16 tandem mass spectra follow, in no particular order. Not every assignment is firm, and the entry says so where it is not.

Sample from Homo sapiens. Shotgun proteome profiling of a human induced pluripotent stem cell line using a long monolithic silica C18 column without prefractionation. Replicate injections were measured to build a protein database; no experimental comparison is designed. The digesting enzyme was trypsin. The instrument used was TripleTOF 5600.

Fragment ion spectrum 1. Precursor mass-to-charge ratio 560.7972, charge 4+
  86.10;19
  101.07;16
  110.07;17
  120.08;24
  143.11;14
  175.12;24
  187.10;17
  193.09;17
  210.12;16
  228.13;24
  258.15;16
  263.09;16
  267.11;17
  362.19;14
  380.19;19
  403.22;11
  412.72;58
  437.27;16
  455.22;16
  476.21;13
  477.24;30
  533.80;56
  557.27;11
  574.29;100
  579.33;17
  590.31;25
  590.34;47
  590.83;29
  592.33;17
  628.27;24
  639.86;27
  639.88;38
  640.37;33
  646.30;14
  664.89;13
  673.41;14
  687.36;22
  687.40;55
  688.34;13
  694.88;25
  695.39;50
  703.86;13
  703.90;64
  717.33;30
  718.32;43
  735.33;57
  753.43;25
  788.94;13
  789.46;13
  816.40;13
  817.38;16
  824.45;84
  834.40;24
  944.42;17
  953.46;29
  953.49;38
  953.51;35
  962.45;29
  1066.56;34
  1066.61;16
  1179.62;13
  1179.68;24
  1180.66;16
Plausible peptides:
1) FDVNTSAVQVLIEHIGNLDR, 99%
Modifications: none
Chemical formula: C98H158N28O32
Cleavages seen: 10 of 19
Taxon: Homo sapiens
Ion assignments: 574.29 (y5), 824.45 (y7), 703.90 (y12^2), 412.72 (y7^2), 735.33 (b7), 718.32 (b7-NH3), 953.49 (y8), 1066.56 (y9), 477.24 (y8^2), 717.33 (b7-H2O), 962.45 (b9), 639.86 (y11^2), 694.88 (y12-H2O^2), 753.43 (y13^2), 120.08 (imm F), 175.12 (y1), 228.13 (int(VQ)), 834.40 (b8), 86.10 (imm L/I), 267.11 (int(EH)), 110.07 (imm H), 817.38 (b8-NH3), 476.21 (b4), 816.40 (b8-H2O), 788.94 (y14^2), 557.27 (y5-NH3)

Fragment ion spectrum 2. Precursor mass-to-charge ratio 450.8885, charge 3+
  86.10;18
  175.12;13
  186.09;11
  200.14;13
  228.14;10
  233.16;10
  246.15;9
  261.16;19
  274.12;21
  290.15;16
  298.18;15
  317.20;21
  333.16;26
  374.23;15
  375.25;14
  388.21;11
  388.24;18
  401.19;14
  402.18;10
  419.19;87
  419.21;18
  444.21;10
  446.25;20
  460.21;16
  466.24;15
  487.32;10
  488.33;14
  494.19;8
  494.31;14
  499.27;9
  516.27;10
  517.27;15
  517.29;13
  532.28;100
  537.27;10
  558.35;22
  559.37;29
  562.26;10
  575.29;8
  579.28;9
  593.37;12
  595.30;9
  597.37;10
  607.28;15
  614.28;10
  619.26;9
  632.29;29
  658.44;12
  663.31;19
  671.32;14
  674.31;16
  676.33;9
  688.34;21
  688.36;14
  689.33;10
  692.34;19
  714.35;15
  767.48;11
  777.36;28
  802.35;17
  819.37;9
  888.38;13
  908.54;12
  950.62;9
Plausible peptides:
1) ANFLQNMIEDR, 99%
Modifications: none
Chemical formula: C57H91N17O19S
Cleavages seen: 9 of 10
Taxon: Homo sapiens
Ion assignments: 532.28 (y4), 419.19 (y3), 777.36 (y6), 333.16 (b3), 688.34 (b6), 446.25 (b4), 663.31 (y5), 86.10 (imm L/I), 802.35 (b7-NH3), 290.15 (y2), 401.19 (y3-H2O), 671.32 (b6-NH3), 175.12 (y1), 888.38 (y7-NH3), 186.09 (b2), 444.21 (y7-H2O^2), 819.37 (b7)

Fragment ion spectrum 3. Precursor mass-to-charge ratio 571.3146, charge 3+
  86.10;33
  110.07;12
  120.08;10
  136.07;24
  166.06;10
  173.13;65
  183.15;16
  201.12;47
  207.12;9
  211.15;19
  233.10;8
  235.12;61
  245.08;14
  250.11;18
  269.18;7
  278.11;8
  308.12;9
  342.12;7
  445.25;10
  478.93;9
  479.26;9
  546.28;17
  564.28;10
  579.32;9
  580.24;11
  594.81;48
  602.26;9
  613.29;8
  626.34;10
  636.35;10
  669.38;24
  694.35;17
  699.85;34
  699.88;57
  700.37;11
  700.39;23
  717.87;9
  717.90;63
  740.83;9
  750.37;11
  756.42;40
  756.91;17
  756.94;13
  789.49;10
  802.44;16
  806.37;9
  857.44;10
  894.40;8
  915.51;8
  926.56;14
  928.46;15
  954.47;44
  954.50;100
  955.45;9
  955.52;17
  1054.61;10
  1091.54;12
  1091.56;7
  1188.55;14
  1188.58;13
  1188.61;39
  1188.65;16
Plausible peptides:
1) SIIPLPHPVRPEDIE, 99%
Modifications: none
Chemical formula: C78H126N20O23
Cleavages seen: 7 of 14
Taxon: Homo sapiens
Ion assignments: 954.50 (y8), 173.13 (a2), 717.90 (b13-NH3^2), 235.12 (int(PH)), 699.88 (y12^2), 594.81 (y10^2), 201.12 (b2), 756.42 (y13^2), 1188.61 (y10), 86.10 (imm L/I), 211.15 (int(IP)), 694.35 (int(PVRPED)), 546.28 (y9^2), 183.15 (int(IP-CO)), 1091.54 (y9), 110.07 (imm H), 857.44 (y7), 579.32 (int(PVRPE)), 207.12 (int(PH-CO)), 602.26 (y5)

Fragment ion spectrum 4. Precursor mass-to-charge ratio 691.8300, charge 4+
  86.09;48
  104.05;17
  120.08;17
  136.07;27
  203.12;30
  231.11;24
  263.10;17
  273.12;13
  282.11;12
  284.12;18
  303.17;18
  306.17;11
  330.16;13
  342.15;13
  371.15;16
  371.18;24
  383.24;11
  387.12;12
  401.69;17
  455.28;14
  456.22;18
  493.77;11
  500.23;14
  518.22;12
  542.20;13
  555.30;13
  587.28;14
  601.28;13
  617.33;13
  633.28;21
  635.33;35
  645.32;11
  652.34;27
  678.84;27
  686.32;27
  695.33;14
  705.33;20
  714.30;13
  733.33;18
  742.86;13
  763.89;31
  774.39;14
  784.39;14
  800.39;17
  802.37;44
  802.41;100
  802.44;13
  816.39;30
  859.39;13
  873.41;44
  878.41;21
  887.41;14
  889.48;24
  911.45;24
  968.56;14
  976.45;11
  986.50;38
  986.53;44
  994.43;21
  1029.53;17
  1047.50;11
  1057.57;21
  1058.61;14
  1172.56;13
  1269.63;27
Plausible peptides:
1) MVMPSWFDLMGLSPDAPEDEAGIKK, 90%
Modifications: none
Chemical formula: C123H190N28O38S3
Cleavages seen: 10 of 24
Taxon: Homo sapiens
Ion assignments: 86.09 (imm L/I), 986.53 (y9), 635.33 (y12^2), 763.89 (y15^2), 203.12 (a2), 678.84 (y13^2), 1269.63 (y12), 889.48 (y8), 231.11 (b2), 878.41 (y24^3), 994.43 (b8), 1057.57 (y10), 104.05 (imm M), 120.08 (imm F), 714.30 (b6-H2O), 1172.56 (y11), 493.77 (y9^2)

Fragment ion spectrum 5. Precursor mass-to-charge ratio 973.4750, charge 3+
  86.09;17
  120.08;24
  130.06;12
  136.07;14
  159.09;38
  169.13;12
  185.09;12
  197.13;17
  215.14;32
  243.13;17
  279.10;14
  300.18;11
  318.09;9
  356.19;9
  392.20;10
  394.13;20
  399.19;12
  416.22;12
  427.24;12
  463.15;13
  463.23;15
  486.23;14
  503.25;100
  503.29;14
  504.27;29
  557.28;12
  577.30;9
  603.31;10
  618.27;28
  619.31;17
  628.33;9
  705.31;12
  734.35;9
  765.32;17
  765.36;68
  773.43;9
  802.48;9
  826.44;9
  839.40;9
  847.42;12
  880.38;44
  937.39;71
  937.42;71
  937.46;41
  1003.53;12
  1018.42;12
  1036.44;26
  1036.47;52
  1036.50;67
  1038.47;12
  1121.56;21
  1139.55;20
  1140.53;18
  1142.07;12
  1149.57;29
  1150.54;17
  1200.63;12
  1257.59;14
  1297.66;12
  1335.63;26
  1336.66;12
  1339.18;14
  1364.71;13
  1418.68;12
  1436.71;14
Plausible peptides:
1) EIYDDSFIRPVTFWIVGDFDSPSGR, 99%
Modifications: none
Chemical formula: C135H192N32O41
Cleavages seen: 12 of 24
Taxon: Homo sapiens
Ion assignments: 503.25 (y5), 937.39 (y9), 765.36 (y7), 1036.47 (y10), 880.38 (y8), 159.09 (imm W), 215.14 (a2), 1149.57 (y11), 1335.63 (b11), 120.08 (imm F), 394.13 (int(YDD)), 1139.55 (b9), 86.09 (imm L/I), 197.13 (int(PV)), 243.13 (b2), 486.23 (y5-NH3), 1436.71 (b12), 416.22 (y4), 169.13 (int(PV-CO)), 399.19 (y4-NH3), 1142.07 (y20^2), 1418.68 (b12-H2O)

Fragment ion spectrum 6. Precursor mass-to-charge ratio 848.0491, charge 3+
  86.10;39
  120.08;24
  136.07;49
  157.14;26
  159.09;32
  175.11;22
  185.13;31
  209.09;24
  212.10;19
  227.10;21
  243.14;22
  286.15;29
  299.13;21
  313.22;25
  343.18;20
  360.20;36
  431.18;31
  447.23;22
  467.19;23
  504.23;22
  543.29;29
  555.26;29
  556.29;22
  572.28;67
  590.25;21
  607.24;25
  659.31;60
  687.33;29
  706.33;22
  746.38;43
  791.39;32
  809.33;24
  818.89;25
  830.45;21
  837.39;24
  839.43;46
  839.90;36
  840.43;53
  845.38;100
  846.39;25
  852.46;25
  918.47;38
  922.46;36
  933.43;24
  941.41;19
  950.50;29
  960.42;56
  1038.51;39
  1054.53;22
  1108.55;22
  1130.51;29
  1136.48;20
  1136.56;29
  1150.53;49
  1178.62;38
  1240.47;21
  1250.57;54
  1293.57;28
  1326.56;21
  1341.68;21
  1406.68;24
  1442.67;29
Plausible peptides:
1) LAMDLPGHADEVYAVDWSPDGQR, 90%
Modifications: none
Chemical formula: C111H164N30O37S
Cleavages seen: 9 of 22
Taxon: Homo sapiens
Ion assignments: 845.38 (y7), 572.28 (y5), 659.31 (y6), 960.42 (y8), 136.07 (imm Y), 1150.53 (b11), 86.10 (imm L/I), 360.20 (y3), 159.09 (imm W), 185.13 (b2), 286.15 (y2-NH3), 1130.51 (y10), 1293.57 (y11), 157.14 (a2), 933.43 (b17-H2O^2)

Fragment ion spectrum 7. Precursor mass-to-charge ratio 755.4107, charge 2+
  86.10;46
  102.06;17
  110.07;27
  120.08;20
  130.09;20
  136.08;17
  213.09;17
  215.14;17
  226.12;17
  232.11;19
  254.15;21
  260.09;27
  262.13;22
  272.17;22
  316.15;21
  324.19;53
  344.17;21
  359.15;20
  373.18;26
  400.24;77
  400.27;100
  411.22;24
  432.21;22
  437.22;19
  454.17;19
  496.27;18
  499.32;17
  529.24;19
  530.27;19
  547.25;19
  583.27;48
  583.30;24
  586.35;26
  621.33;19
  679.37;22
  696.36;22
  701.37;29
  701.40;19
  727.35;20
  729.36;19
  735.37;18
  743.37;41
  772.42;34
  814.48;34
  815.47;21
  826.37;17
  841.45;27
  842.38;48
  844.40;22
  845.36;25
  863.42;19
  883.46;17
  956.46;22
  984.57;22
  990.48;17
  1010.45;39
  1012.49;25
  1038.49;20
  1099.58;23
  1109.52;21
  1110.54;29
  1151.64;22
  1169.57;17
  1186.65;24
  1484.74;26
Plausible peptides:
1) [Gln->pyro-Glu]-QLVSDGLLDSVPGVK, 99%
Modifications: cyclisation to pyroglutamate on the N-terminus
Chemical formula: C67H112N16O23
Cleavages seen: 7 of 14
Taxon: Homo sapiens
Ion assignments: 324.19 (b3), 583.27 (b6), 86.10 (imm L/I), 586.35 (y6), 411.22 (b4), 1186.65 (y12), 984.57 (y10), 696.36 (b7), 130.09 (y1-NH3), 499.32 (y5)

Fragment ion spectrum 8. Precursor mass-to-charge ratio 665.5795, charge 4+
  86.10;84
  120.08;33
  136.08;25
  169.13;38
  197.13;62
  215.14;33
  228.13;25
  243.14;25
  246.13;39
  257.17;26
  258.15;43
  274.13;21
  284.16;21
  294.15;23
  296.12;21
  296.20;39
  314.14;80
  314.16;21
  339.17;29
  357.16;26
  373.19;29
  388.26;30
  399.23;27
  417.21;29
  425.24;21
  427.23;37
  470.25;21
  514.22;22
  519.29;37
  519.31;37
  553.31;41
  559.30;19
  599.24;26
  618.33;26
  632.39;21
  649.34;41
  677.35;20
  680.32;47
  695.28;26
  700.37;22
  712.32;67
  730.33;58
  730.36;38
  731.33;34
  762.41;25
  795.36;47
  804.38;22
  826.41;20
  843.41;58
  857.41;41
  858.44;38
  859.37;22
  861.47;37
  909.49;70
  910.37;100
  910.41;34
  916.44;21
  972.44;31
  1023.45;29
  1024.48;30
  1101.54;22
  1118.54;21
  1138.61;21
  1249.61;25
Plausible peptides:
1) LTSDPTDIPVVC[Carbamidomethyl]LESDNGNIMIQK, 60%
2) anything else, 40%
Ion assignments: 86.10 (imm L/I), 712.32 (b7-H2O), 197.13 (b2-H2O), 730.33 (b7), 843.41 (b8), 519.29 (y4), 215.14 (b2), 388.26 (y3), 417.21 (b4), 257.17 (y2-H2O), 1101.54 (y10-H2O), 284.16 (b3-H2O), 632.39 (y5), 1138.61 (b11)

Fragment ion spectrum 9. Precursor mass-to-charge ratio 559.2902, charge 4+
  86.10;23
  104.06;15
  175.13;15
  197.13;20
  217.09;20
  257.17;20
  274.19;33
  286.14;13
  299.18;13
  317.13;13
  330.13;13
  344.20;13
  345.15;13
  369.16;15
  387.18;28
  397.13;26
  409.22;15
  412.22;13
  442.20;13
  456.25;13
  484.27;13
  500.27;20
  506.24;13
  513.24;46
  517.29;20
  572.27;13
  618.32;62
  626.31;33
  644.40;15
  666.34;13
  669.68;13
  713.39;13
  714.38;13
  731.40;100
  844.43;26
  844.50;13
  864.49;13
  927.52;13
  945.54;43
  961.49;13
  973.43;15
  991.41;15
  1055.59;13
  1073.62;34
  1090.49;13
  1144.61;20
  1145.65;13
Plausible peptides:
1) TGDAISVMSEVAQTLLTQDVR, 90%
Modifications: none
Chemical formula: C93H160N26O35S
Cleavages seen: 7 of 20
Taxon: Homo sapiens
Ion assignments: 731.40 (y6), 618.32 (y5), 945.54 (y8), 274.19 (y2), 626.31 (b7-H2O), 1144.61 (y10), 257.17 (y2-NH3), 973.43 (b10-H2O), 345.15 (b4), 714.38 (y6-NH3), 844.50 (y7), 713.39 (y6-H2O), 927.52 (y8-H2O), 1055.59 (y9-H2O), 1090.49 (b11)

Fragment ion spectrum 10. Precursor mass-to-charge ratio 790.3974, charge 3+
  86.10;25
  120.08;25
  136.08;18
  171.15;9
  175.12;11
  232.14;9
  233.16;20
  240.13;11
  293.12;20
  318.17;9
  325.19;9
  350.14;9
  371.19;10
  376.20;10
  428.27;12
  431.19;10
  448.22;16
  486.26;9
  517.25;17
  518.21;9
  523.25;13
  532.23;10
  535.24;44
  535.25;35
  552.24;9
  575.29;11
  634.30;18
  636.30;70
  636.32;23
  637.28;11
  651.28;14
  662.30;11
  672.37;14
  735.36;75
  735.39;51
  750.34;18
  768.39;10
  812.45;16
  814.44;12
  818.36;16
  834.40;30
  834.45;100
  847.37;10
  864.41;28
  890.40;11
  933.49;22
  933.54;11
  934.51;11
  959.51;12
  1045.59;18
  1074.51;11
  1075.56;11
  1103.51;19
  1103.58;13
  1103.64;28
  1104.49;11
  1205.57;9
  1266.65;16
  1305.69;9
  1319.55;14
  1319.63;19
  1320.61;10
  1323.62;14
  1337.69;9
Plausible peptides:
1) TAYEWVNPAAYGLVVVTSSEGR, 99%
Modifications: none
Chemical formula: C107H161N27O34
Cleavages seen: 13 of 21
Taxon: Homo sapiens
Ion assignments: 834.45 (y8), 735.36 (y7), 636.30 (y6), 535.25 (y5), 86.10 (imm L/I), 933.49 (y9), 1103.51 (b10), 750.34 (b6), 136.08 (imm Y), 1266.65 (y12), 448.22 (y4), 651.28 (b5), 1323.62 (b12), 175.12 (y1), 431.19 (y4-NH3), 847.37 (b7-NH3), 232.14 (y2), 1337.69 (y13)

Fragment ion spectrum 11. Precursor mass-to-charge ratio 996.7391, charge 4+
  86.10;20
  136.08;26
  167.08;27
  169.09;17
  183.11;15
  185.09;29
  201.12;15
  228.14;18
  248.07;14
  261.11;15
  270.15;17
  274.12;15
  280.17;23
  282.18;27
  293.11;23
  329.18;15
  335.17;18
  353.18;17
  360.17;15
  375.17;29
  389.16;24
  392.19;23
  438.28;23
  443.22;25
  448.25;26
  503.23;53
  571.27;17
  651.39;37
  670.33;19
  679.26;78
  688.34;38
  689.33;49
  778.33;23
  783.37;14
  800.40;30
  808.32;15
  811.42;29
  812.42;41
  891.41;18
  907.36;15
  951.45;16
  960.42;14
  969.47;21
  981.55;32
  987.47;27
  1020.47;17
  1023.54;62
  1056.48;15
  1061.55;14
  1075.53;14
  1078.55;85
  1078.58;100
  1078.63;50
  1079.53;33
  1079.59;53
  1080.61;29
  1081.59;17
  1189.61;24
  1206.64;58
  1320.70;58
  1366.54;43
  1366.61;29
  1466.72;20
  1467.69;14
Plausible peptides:
1) VTVQMEPSDSYEVLSC[Carbamidomethyl]IPAPSLPYNQPGIC[Carbamidomethyl]YTLVR, 60%
2) anything else, 40%
Ion assignments: 1078.58 (y9), 679.26 (int(PSDSYE)), 1023.54 (y18^2), 1206.64 (y10), 1320.70 (y11), 503.23 (int(PYNQ)), 688.34 (b6), 651.39 (y5), 811.42 (y6), 375.17 (int(PYN)), 1366.61 (b12), 987.47 (b9), 136.08 (imm Y), 1189.61 (y10-NH3), 1466.72 (y12-NH3), 86.10 (imm L/I), 670.33 (b6-H2O), 1056.48 (b10-H2O), 201.12 (b2), 329.18 (int(TVQ)), 1061.55 (y9-NH3)

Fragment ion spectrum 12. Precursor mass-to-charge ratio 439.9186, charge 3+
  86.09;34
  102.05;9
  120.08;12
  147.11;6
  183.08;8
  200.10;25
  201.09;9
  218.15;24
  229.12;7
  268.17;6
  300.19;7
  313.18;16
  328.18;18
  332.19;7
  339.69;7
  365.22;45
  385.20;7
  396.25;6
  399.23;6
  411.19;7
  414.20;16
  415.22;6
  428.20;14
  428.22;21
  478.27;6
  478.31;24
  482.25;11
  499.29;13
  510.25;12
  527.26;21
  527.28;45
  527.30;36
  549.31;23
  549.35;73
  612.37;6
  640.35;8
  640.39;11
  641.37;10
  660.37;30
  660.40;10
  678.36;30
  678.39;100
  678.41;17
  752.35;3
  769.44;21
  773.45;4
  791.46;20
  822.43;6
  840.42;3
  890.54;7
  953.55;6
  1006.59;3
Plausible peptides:
1) AQLDVLEALFAK, 99%
Modifications: none
Chemical formula: C61H100N14O18
Cleavages seen: 8 of 11
Taxon: Homo sapiens
Ion assignments: 678.39 (y6), 527.28 (b5), 365.22 (y3), 86.09 (imm L/I), 660.37 (y6-H2O), 200.10 (b2), 218.15 (y2), 478.31 (y4), 791.46 (y7), 313.18 (b3), 510.25 (b5-NH3), 201.09 (int(EA)), 102.05 (imm E), 183.08 (b2-NH3), 411.19 (b4-NH3), 339.69 (y6^2), 890.54 (y8), 822.43 (b8-H2O), 773.45 (y7-H2O)

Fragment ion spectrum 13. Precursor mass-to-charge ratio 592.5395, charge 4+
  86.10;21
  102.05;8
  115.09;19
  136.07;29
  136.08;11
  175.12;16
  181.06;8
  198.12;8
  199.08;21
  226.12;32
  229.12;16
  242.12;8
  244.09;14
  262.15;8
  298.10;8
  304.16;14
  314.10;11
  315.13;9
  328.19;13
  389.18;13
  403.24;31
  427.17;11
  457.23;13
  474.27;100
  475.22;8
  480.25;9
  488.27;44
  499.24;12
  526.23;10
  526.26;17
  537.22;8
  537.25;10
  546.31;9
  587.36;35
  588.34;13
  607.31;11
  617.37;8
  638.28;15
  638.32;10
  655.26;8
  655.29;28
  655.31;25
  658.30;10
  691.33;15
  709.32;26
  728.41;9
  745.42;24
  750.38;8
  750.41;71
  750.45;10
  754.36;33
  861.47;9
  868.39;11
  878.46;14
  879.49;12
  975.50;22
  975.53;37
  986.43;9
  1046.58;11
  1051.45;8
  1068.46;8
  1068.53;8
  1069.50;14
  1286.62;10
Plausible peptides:
1) TTYQIENFAQAFGSQFKSGSR, 55%
2) anything else, 45%
Ion assignments: 136.07 (imm Y), 86.10 (imm L/I), 175.12 (y1), 878.46 (y8-H2O), 389.18 (y4-NH3), 607.31 (b5), 1051.45 (b9-NH3), 102.05 (imm E), 262.15 (y2), 750.38 (y14-H2O^2)

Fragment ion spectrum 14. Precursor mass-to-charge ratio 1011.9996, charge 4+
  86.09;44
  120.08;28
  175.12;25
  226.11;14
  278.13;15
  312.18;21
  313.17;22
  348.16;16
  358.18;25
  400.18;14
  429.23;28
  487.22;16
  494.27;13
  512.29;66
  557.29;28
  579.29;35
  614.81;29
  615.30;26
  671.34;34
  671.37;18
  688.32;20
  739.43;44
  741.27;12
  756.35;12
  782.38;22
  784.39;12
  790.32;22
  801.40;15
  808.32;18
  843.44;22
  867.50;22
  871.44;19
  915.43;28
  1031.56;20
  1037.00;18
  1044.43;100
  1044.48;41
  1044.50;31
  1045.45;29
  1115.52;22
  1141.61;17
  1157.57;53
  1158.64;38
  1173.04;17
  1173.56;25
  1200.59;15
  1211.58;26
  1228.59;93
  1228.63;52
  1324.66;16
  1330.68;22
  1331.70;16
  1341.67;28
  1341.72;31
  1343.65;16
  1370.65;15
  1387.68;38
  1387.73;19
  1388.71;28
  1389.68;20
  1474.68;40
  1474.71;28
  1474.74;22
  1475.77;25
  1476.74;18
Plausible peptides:
1) [Gln->pyro-Glu]-QVFAENKDEIALVLFGTDGTDNPLSGGDQYQNITVHR, 90%
Modifications: cyclisation to pyroglutamate on the N-terminus
Chemical formula: C177H270N48O61
Cleavages seen: 16 of 36
Taxon: Homo sapiens
Ion assignments: 1228.59 (b11), 512.29 (y4), 1157.57 (b10), 739.43 (y6), 1044.48 (b9), 1387.68 (y12), 579.29 (b10^2), 671.34 (b12^2), 614.81 (b11^2), 120.08 (imm F), 1341.67 (b12), 1474.71 (y13), 429.23 (b4), 915.43 (b8), 1211.58 (b11-NH3), 358.18 (b3), 175.12 (y1), 1330.68 (y11), 782.38 (y22^3), 1115.52 (b21-NH3^2), 867.50 (y7), 312.18 (y2), 1173.04 (y22^2), 1343.65 (y25-H2O^2), 348.16 (int(FAE)), 1324.66 (b12-NH3), 1370.65 (y12-NH3)

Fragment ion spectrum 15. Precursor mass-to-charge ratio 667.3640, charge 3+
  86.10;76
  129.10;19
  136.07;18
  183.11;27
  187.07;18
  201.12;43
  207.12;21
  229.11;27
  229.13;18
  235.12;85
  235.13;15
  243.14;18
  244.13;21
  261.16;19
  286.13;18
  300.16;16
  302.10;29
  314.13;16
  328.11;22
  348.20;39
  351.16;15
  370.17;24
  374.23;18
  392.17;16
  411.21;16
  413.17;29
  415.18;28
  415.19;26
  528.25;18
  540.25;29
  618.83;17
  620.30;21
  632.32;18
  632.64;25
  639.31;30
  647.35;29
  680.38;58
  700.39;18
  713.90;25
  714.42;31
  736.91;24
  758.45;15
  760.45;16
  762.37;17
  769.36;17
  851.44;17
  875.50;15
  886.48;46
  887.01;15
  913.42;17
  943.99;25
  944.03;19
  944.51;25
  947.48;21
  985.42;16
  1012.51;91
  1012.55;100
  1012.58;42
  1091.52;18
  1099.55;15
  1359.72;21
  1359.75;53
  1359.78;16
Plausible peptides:
1) LDGEIIPHIPANQEVLNK, 90%
Modifications: none
Chemical formula: C89H146N24O28
Cleavages seen: 8 of 17
Taxon: Homo sapiens
Ion assignments: 1012.55 (y9), 86.10 (imm L/I), 680.38 (y12^2), 1359.75 (y12), 886.48 (y16^2), 201.12 (a2), 639.31 (int(PANQEV)), 415.18 (b4), 943.99 (y17^2), 736.91 (y13^2), 244.13 (y2-NH3), 129.10 (y1-H2O), 261.16 (y2), 374.23 (y3)

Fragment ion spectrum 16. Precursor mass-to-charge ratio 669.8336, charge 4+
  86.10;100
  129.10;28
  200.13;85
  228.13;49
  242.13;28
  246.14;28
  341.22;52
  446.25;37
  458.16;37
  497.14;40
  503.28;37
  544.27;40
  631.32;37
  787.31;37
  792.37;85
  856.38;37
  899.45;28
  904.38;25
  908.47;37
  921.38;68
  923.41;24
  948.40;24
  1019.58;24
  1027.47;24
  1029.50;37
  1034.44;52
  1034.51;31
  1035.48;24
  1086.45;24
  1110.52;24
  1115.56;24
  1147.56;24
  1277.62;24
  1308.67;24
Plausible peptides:
1) NILIMAGDEASTIAEIIEEC[Carbamidomethyl]GGLEK, 90%
Modifications: carbamidomethylation on C20
Chemical formula: C113H190N28O42S2
Cleavages seen: 7 of 24
Taxon: Homo sapiens
Ion assignments: 86.10 (imm L/I), 792.37 (y7), 921.38 (y8), 341.22 (b3), 228.13 (b2), 503.28 (y5), 904.38 (y8-NH3), 1115.56 (b11), 1147.56 (y10)